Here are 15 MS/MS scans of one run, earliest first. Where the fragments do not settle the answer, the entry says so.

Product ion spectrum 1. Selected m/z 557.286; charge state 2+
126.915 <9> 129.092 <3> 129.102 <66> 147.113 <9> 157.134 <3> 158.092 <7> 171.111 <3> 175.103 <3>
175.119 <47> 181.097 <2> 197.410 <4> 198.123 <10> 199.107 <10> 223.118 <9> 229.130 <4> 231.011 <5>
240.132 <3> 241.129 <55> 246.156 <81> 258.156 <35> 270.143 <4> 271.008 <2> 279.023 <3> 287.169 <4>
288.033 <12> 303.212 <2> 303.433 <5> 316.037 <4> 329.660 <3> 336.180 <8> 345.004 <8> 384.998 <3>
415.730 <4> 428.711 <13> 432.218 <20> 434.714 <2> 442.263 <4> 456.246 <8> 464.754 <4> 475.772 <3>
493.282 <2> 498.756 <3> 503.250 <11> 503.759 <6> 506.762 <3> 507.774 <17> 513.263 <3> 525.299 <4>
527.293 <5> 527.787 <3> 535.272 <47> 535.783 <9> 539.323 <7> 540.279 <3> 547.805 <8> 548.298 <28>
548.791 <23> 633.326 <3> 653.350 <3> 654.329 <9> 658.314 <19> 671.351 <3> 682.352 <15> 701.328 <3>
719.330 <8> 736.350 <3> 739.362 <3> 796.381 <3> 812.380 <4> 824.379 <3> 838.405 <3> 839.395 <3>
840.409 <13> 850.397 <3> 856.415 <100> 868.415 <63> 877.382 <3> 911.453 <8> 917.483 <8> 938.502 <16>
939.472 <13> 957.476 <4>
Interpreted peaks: 856.415 y8; 246.156 y2; 868.415 b8; 241.129 b2-NH3; 175.119 y1; 258.156 b2; 432.218 y4; 658.314 y6; 682.352 b6; 428.711 y8^2+; 199.107 PT internal; 158.092 y1-NH3; 229.130 y2-NH3; 839.395 y8-NH3; 838.405 y8-H2O; 850.397 b8-H2O; 506.762 y9^2+; 329.660 y6^2+; 171.111 PT-CO internal; 434.714 b8^2+; 181.097 PT-H2O internal
Ranked matches:
* TRPTPEGEAR (95%)
Matched intensity: 50%

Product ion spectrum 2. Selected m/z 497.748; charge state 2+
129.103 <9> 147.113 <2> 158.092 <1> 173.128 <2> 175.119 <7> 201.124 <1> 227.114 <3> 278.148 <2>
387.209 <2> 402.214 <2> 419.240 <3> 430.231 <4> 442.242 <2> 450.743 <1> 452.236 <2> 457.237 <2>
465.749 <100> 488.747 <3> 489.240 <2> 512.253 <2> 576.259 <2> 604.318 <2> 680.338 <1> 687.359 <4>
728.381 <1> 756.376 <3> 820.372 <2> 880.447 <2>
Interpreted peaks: 465.749 precursor-CH4SO^2+; 175.119 y1; 687.359 y6-CH4SO; 756.376 b7-CH4SO; 419.240 y3; 227.114 b2-NH3; 488.747 precursor-H2O^2+; 512.253 b5-CH4SO; 402.214 y3-NH3; 820.372 b7; 604.318 y5; 576.259 b5; 489.240 precursor-NH3^2+; 158.092 y1-NH3
Ranked matches:
* SRM(ox)NAPFR (65%)
* anything else (35%)

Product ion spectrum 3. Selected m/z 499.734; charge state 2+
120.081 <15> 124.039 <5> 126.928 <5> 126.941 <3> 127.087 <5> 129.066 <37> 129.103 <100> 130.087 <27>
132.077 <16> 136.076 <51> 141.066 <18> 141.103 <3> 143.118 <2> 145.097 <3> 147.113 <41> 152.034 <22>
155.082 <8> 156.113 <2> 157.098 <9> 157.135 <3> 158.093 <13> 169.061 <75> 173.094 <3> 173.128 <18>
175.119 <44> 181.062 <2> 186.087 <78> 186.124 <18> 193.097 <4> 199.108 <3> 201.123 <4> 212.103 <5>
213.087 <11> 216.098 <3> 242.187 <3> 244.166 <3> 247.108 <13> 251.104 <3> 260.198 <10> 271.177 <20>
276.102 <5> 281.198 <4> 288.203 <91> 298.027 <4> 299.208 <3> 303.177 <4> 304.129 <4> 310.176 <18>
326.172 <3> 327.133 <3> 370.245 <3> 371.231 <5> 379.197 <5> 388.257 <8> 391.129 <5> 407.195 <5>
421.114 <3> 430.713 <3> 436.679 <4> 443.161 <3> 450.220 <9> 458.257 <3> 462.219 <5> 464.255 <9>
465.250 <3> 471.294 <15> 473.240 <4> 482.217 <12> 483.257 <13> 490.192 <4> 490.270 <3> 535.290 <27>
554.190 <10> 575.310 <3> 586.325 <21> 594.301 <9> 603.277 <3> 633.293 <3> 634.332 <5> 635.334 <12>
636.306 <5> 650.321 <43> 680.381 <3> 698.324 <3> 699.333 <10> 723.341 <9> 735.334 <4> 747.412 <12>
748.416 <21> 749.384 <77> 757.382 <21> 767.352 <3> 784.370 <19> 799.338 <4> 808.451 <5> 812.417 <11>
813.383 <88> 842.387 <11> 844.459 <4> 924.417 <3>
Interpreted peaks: 129.103 y1-H2O; 813.383 y6; 186.087 b2; 749.384 y6-CH4SO; 169.061 b2-NH3; 136.076 Y immonium; 650.321 y5; 147.113 y1; 130.087 y1-NH3; 535.290 y4; 586.325 y5-CH4SO; 471.294 y4-CH4SO; 158.093 a2; 260.198 y2; 554.190 QYDM(ox) internal; 388.257 y3; 391.129 DM(ox)Q internal; 462.219 y7-H2O^2+; 407.195 y6^2+; 371.231 y3-NH3; 924.417 y7-NH3; 633.293 y5-NH3; 370.245 y3-H2O; 242.187 y2-H2O
Ranked matches:
* GQYDM(ox)QLK (98%)
Matched intensity: 50%

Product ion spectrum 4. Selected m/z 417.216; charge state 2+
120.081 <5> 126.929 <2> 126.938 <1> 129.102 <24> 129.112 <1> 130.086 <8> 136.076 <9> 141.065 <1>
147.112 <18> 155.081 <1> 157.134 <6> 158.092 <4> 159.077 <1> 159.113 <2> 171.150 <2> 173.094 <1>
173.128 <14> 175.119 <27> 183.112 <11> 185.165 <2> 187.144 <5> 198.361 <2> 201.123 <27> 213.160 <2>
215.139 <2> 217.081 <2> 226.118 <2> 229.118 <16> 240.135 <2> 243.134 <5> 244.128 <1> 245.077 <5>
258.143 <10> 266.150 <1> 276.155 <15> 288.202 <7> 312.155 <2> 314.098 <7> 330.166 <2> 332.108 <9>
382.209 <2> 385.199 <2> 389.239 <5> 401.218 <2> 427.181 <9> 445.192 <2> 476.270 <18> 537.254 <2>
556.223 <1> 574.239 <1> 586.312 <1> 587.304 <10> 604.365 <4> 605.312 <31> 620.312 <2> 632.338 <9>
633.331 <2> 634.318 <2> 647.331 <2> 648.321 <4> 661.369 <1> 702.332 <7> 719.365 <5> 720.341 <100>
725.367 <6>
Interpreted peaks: 720.341 y6; 605.312 y5; 201.123 a2; 129.102 y1-H2O; 476.270 y4; 147.112 y1; 229.118 b2; 276.155 y2; 587.304 y5-H2O; 258.143 y2-H2O; 427.181 b4-H2O; 332.108 DES internal; 130.086 y1-NH3; 314.098 DES-H2O internal; 702.332 y6-H2O; 389.239 y3; 245.077 DE internal; 243.134 LE internal; 215.139 LE-CO internal; 330.166 a3; 445.192 b4; 217.081 ES internal
Ranked matches:
* IDESLEK (95%)
Matched intensity: 67%

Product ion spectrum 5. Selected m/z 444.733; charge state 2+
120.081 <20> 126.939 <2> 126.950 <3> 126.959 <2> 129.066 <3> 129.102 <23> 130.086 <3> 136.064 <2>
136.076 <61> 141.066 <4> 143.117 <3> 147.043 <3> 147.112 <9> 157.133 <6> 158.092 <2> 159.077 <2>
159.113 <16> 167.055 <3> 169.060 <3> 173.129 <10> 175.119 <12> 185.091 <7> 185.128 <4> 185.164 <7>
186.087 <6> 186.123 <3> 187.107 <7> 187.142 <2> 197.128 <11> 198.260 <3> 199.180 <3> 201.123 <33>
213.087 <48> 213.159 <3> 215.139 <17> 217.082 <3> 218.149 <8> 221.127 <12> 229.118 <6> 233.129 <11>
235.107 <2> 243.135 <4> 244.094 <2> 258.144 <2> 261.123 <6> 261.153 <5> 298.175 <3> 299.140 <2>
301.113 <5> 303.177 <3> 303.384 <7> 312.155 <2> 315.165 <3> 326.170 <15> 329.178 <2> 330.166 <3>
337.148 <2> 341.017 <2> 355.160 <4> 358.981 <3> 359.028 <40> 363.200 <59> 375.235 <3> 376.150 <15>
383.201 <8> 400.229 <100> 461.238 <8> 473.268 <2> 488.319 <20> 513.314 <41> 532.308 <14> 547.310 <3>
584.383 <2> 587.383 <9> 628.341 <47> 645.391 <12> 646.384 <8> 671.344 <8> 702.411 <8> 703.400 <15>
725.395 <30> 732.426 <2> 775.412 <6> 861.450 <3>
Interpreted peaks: 400.229 y4; 136.076 Y immonium; 363.200 y7^2+; 213.087 PD internal; 628.341 y6; 513.314 y5; 201.123 DI-CO internal; 725.395 y7; 326.170 PDI internal; 376.150 b3; 175.119 y1; 233.129 a2; 383.201 y4-NH3; 185.091 PD-CO internal; 261.123 b2; 229.118 DI internal; 303.177 y3; 129.066 GA internal; 158.092 y1-NH3
Ranked matches:
* YPDIPGAR (90%)
Matched intensity: 55%

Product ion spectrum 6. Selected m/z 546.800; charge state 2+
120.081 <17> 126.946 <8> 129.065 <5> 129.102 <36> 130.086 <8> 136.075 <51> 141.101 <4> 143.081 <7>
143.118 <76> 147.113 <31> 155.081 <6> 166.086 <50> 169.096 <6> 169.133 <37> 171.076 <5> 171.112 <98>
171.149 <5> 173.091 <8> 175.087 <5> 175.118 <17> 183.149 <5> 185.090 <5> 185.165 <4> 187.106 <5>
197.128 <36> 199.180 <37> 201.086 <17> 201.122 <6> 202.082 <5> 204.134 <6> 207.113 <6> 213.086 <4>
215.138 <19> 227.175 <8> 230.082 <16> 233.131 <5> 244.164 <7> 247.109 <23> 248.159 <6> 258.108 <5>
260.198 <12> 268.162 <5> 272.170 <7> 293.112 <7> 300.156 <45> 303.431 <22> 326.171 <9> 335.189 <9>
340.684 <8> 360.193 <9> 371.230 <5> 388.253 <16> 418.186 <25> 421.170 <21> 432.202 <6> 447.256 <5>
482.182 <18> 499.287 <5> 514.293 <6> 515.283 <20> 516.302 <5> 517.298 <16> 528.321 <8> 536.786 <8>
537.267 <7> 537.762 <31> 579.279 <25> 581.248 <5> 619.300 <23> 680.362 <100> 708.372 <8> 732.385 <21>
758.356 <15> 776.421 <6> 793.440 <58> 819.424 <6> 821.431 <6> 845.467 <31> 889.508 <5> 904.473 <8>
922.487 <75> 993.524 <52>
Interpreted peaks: 680.362 y5; 171.112 b2; 143.118 a2; 922.487 y7; 793.440 y6; 993.524 y8; 136.075 Y immonium; 300.156 b3; 129.102 y1-H2O; 147.113 y1; 421.170 YEQ internal; 201.086 AE internal; 517.298 y4; 388.253 y3; 260.198 y2; 340.684 y5^2+; 130.086 y1-NH3; 904.473 y7-H2O; 173.091 AE-CO internal; 293.112 YE internal; 776.421 y6-NH3; 371.230 y3-NH3; 499.287 y4-H2O; 258.108 EQ internal
Ranked matches:
* VAEIYEQLK (99%)
Matched intensity: 52%

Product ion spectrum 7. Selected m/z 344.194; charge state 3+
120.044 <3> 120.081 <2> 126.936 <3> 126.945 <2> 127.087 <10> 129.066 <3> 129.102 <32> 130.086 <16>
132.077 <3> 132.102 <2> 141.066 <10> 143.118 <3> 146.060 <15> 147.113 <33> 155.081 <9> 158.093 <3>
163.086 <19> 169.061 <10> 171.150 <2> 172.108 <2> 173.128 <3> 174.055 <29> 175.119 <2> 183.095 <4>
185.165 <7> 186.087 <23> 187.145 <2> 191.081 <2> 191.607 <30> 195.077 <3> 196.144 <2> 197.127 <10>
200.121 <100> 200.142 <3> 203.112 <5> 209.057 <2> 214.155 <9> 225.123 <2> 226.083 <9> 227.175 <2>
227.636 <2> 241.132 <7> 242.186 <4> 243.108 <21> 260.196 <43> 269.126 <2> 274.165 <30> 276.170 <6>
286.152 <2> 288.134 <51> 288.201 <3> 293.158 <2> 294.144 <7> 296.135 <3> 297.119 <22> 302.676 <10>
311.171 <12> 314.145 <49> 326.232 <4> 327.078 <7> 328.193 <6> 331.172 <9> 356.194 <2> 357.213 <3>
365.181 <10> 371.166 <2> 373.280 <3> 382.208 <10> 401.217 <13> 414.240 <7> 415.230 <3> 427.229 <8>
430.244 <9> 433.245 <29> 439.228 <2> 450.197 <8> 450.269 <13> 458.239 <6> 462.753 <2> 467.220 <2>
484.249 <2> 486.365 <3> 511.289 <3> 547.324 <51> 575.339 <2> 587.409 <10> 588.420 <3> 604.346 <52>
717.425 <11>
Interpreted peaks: nothing assigned
Ranked matches: unidentified

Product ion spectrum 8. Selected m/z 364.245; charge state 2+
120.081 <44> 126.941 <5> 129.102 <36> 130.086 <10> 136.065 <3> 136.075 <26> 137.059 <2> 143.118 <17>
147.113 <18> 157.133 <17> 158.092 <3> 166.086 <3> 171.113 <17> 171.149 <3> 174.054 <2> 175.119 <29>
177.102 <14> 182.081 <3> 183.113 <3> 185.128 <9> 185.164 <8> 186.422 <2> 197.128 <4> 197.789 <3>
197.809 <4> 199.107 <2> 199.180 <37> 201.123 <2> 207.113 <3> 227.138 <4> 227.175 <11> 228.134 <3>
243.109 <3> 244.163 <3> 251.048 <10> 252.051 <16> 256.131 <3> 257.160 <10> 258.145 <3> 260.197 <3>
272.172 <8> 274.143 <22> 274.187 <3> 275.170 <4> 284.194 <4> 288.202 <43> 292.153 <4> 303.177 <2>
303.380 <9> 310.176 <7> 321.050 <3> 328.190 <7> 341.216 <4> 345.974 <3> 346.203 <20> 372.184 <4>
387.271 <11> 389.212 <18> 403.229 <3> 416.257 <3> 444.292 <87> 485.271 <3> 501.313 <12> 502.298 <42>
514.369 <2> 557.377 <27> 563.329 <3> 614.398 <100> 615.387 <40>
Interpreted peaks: 614.398 y6; 444.292 y4; 175.119 y1; 557.377 y5; 171.113 b2; 143.118 a2; 387.271 y3; 257.160 y2-NH3; 284.194 b3; 341.216 b4; 274.187 y2; 158.092 y1-NH3; 228.134 GIG internal
Ranked matches:
* LGIGIVR (20%)
* LGLGLVR (20%)
* IGLGIVR (20%)
* LGLGIVR (20%)
* anything else (20%)
Mass alone cannot separate the I and L versions.

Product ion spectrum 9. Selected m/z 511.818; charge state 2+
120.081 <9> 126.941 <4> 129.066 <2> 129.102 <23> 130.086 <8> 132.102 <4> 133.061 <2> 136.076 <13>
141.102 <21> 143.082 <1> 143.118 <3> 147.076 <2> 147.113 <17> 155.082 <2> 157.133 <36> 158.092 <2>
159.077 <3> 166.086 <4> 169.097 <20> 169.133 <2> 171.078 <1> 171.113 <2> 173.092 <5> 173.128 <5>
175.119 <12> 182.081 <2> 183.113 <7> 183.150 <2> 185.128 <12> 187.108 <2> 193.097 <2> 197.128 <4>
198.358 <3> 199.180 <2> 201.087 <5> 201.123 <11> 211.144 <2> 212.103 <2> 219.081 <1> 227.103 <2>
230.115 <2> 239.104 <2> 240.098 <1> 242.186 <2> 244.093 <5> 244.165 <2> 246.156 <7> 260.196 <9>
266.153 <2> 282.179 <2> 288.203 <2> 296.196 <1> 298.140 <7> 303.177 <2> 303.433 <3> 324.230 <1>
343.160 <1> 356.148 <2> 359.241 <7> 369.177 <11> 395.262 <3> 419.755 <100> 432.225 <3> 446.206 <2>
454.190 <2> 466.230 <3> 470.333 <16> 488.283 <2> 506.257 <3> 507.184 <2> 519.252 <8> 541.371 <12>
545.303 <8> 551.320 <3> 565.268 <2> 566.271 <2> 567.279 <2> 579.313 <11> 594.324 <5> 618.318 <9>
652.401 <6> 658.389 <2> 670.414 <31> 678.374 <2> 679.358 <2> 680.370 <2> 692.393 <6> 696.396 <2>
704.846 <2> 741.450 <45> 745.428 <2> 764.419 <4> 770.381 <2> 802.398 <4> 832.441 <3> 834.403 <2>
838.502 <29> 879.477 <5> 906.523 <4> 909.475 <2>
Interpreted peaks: 419.755 y8^2+; 741.450 y7; 157.133 a2; 670.414 y6; 838.502 y8; 129.102 y1-H2O; 141.102 PA-CO internal; 169.097 PA internal; 147.113 y1; 470.333 y4; 185.128 b2; 541.371 y5; 579.313 PAEAPI internal; 369.177 PAEA internal; 260.196 y2; 130.086 y1-NH3; 298.140 PAE internal; 652.401 y6-H2O; 201.087 AE internal; 173.092 AE-CO internal; 466.230 PAEAP internal; 395.262 APIL internal; 745.428 b8-H2O; 183.150 LP-CO internal; 242.186 y2-H2O; 282.179 b3; 211.144 LP internal; 324.230 PIL internal
Ranked matches:
* ALPAEAPILK (95%)
Matched intensity: 64%

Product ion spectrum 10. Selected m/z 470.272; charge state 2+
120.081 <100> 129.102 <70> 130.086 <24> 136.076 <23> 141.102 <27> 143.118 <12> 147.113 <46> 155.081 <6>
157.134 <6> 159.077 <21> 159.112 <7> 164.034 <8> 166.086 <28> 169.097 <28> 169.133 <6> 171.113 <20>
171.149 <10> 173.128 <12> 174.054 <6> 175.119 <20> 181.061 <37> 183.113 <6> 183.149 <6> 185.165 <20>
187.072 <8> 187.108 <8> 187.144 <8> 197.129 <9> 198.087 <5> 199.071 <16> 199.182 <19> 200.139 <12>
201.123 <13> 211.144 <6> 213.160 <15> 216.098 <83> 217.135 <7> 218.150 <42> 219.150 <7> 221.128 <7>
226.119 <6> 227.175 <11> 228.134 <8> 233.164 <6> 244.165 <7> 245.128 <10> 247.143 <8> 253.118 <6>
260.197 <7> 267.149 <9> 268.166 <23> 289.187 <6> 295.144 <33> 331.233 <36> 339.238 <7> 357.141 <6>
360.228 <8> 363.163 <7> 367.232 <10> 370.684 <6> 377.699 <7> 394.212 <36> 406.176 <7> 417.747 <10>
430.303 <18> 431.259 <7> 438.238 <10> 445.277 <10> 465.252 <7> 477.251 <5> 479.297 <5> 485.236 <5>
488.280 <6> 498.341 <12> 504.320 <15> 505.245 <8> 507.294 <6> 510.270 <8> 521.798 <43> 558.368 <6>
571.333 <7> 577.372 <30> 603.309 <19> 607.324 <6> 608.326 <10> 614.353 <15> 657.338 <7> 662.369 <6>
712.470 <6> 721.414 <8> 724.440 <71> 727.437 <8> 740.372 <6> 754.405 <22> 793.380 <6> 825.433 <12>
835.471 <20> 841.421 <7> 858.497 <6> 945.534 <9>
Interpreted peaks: 120.081 F immonium; 216.098 b2; 724.440 y6; 129.102 y1-H2O; 147.113 y1; 218.150 y2; 394.212 FFV internal; 331.233 y3; 577.372 y5; 130.086 y1-NH3; 835.471 y7-NH3; 430.303 y4; 199.071 b2-NH3; 201.123 y2-NH3; 200.139 y2-H2O; 360.228 FVI internal; 363.163 b3; 289.187 y5^2+; 507.294 FFVI internal; 198.087 b2-H2O
Ranked matches:
* SQFFVIAK (90%)
Matched intensity: 42%

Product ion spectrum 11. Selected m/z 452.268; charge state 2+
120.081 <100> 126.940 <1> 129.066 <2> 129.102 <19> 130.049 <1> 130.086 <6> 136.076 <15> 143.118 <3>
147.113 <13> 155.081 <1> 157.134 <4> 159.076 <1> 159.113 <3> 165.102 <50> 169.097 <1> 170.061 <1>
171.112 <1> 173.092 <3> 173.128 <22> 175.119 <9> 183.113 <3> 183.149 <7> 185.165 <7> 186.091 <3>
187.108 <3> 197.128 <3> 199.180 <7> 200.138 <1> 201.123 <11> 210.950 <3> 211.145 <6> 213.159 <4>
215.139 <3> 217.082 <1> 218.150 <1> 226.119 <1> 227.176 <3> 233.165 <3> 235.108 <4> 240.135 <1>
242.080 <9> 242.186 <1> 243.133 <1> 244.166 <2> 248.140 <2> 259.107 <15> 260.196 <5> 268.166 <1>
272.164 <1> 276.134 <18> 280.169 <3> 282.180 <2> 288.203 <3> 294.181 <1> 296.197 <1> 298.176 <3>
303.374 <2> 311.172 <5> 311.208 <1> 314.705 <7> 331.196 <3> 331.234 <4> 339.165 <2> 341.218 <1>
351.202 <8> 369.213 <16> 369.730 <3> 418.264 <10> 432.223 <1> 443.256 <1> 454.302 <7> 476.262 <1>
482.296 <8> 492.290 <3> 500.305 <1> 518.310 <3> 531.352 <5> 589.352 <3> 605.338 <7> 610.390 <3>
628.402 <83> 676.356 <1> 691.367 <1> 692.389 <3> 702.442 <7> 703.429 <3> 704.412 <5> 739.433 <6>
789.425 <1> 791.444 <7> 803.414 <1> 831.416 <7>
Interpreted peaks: 120.081 F immonium; 628.402 y6; 129.102 y1-H2O; 276.134 b2; 369.213 PLSA internal; 259.107 b2-NH3; 147.113 y1; 201.123 y4-NH3^2+; 418.264 y4; 482.296 PLSAL internal; 183.149 PL-CO internal; 314.705 y6^2+; 211.145 PL internal; 130.086 y1-NH3; 739.433 y7-NH3; 260.196 y2; 531.352 y5; 331.234 y3; 369.730 y7-H2O^2+; 298.176 PLS internal; 610.390 y6-H2O; 248.140 a2; 242.186 y2-H2O; 159.076 SA internal; 226.119 QP internal
Ranked matches:
* FQPLSALK (95%)
Matched intensity: 56%

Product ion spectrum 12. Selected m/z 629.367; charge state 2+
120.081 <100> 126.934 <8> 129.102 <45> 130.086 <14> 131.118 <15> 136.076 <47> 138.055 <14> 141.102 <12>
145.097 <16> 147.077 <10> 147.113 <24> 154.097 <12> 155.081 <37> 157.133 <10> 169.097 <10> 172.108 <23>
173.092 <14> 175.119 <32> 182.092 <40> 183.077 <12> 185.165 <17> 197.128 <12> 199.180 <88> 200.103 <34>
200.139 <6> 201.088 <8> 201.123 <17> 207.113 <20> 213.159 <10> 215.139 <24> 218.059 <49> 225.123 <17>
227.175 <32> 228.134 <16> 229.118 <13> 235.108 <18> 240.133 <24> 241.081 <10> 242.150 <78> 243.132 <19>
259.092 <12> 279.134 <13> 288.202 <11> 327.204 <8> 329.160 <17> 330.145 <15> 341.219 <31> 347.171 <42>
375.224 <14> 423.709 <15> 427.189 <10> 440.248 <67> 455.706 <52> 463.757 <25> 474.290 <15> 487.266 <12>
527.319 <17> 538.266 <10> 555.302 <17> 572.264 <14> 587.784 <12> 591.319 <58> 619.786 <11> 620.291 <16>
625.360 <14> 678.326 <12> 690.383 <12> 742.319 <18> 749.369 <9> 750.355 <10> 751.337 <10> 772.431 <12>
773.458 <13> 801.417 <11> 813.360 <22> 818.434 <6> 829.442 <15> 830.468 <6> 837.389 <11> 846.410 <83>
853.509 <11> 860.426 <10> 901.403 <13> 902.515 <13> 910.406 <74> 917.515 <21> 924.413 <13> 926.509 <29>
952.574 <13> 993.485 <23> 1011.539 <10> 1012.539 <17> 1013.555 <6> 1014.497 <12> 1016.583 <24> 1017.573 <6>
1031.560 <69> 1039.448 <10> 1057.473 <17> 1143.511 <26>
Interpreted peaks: 242.150 b2; 591.319 y5; 129.102 y1-H2O; 341.219 b3; 1016.583 y9; 147.113 y1; 917.515 y8; 527.319 y5-CH4SO; 225.123 b2-NH3; 130.086 y1-NH3; 690.383 y6; 801.417 y7-NH3; 853.509 y8-CH4SO; 818.434 y7
Ranked matches:
* LQVVQVPIM(ox)SK (85%)
* anything else (15%)
Matched intensity: 17%

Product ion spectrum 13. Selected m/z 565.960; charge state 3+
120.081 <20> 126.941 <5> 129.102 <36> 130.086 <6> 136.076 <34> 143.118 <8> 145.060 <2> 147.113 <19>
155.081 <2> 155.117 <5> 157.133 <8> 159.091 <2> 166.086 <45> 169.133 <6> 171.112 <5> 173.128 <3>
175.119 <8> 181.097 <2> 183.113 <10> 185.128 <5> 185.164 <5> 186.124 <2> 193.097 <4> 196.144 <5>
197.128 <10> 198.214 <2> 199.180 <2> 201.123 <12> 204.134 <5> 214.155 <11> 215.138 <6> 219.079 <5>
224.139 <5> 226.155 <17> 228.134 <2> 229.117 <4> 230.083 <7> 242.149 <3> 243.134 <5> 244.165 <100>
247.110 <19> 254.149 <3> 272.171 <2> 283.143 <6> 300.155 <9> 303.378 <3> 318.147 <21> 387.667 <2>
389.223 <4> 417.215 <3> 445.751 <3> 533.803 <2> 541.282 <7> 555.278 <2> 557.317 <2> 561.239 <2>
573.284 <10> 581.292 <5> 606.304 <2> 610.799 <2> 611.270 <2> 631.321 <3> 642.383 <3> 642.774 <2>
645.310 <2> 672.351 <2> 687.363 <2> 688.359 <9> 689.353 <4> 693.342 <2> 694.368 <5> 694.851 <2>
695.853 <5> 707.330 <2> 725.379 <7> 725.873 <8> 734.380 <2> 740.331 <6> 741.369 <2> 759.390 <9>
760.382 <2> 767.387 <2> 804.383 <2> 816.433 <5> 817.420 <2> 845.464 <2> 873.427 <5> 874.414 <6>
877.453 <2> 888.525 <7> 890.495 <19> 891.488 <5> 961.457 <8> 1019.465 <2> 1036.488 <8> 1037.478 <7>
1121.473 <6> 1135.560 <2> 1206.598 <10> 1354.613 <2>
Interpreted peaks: 244.165 y2; 129.102 y1-H2O; 136.076 Y immonium; 318.147 b3; 147.113 y1; 247.110 b2; 226.155 y2-H2O; 183.113 b2-CH4SO; 725.379 y13^2+; 130.086 y1-NH3; 389.223 a4; 254.149 b3-CH4SO; 417.215 b4; 631.321 y11-H2O^2+
Ranked matches:
* VM(ox)AVYNSVKDITDPK (90%)
Matched intensity: 39%

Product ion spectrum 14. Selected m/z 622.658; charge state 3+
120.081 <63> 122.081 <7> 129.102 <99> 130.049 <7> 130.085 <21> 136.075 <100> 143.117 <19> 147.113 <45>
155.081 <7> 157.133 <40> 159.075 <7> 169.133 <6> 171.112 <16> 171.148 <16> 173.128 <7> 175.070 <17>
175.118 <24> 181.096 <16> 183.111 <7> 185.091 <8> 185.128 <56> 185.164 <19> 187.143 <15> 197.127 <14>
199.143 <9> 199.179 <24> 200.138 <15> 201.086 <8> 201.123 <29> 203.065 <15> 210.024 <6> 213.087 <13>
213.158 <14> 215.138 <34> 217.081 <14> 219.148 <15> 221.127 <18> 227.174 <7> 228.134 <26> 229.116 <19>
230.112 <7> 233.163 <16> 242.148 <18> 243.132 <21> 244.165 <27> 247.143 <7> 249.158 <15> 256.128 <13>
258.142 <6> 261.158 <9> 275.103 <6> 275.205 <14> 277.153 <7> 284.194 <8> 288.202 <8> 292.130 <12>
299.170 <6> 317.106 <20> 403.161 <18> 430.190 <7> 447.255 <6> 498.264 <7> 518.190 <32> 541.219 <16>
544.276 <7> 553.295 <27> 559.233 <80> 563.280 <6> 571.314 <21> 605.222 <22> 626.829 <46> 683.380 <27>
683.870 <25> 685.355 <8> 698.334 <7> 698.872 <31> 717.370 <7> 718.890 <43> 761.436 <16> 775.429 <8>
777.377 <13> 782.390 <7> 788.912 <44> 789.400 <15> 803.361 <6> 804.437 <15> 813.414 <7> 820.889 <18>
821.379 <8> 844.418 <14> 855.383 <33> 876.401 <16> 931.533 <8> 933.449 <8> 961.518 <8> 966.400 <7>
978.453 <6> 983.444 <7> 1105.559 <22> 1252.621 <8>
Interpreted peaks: 129.102 y1-H2O; 120.081 F immonium; 626.829 y11^2+; 147.113 y1; 718.890 y13^2+; 683.380 y12^2+; 553.295 y10^2+; 1105.559 y10; 130.085 y1-NH3; 317.106 b3; 175.070 a2; 203.065 b2; 275.205 y2; 775.429 y14^2+; 961.518 y8; 1252.621 y11; 430.190 b4
Ranked matches:
* DSNLALFGSDTEKNVKK (98%)
Matched intensity: 26%

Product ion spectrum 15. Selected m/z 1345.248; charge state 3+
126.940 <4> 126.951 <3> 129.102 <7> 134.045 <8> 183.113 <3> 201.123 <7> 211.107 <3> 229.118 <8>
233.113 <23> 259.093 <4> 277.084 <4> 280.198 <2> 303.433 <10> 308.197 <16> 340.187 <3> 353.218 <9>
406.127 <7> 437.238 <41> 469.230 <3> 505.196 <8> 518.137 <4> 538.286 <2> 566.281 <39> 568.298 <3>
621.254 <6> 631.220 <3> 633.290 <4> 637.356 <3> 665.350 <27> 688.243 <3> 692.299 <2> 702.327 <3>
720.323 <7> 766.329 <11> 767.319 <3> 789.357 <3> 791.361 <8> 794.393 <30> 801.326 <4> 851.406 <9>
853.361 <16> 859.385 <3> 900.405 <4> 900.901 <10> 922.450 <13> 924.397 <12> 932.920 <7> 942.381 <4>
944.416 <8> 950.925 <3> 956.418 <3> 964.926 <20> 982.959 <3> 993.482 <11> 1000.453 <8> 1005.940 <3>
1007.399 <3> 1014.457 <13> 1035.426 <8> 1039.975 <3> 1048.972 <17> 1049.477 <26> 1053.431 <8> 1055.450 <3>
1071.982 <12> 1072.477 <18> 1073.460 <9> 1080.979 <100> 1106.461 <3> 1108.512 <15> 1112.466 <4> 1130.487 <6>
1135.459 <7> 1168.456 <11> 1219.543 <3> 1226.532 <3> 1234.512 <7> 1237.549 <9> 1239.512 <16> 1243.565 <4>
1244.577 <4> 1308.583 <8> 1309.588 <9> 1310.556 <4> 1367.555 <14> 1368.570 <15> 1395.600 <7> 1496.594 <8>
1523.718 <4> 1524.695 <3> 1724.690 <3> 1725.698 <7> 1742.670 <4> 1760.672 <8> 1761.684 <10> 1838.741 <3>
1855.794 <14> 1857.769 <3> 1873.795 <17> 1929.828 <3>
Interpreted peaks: 1080.979 y20^2+; 437.238 PPLE internal; 566.281 PPLEE internal; 665.350 PPLEEV internal; 1049.477 y20-CH4SO^2+ iso1; 233.113 y2; 1072.477 y20-NH3^2+; 1048.972 y20-CH4SO^2+; 1873.795 b18; 1239.512 y11; 853.361 y7; 308.197 LPP internal; 1367.555 y13; 1855.794 b18-H2O; 924.397 y8; 1071.982 y20-H2O^2+; 766.329 y6; 1168.456 y10; 1761.684 b17 iso1; 1073.460 b10; 353.218 b4-H2O; 1496.594 y14; 1053.431 y9; 1760.672 b17; 944.416 b9; 505.196 M(ox)EEV internal; 134.045 y1; 1035.426 y9-H2O; 406.127 M(ox)EE internal; 1130.487 b11; 1112.466 b11-H2O; 1742.670 b17-H2O; 1244.577 b12 iso1; 1310.556 y12; 1243.565 b12; 340.187 PLE internal; 1055.450 b10-H2O; 469.230 PLEE internal; 1724.690 y16; 702.327 y6-CH4SO; 789.357 y7-CH4SO; 568.298 PLEEV internal
Ranked matches:
* LGLSIDDDDEGLGDDDDLPPLEEVEGAADEASKM(ox)EEVD (90%)
Matched intensity: 61%

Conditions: Proteolysis: trypsin. Fragmentation mode: HCD.